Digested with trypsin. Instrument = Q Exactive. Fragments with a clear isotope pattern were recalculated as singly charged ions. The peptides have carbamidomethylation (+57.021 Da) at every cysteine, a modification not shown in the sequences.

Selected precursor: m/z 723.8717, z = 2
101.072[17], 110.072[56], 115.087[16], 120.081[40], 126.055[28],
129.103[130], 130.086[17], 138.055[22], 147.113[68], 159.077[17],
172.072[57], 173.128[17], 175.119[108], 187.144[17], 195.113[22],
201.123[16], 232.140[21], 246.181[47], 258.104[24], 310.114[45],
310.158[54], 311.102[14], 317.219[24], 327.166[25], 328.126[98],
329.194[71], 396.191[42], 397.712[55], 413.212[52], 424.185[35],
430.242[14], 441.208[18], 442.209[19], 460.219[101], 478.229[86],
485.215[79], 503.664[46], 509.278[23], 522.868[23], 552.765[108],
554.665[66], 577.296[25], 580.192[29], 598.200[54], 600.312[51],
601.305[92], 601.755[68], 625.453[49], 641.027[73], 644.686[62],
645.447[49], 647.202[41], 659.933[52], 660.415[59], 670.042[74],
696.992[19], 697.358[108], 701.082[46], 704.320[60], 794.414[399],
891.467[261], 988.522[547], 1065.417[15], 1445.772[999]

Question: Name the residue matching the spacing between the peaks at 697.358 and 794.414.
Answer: The interval measures 97.056 and matches proline (P), residue mass 97.053.

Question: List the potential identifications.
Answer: NGSSLPPPPPQNNK - 99%

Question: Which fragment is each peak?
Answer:
mz,ion
101.07,immonium Q
129.10,y(1)-H2O
130.09,y(1)-NH3
147.11,y(1)
172.07,b(2)
328.13,b(4)-H2O
397.71,y(7)(2+)
441.21,b(5)-H2O
600.31,y(5)
697.36,y(6)
794.41,y(7)
891.47,y(8)
988.52,y(9)

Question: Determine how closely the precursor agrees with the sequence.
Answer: Calculation gives m/z 723.8704, hence an error of +1.8 ppm.

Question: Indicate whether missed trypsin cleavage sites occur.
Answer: Zero.

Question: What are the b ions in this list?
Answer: b2.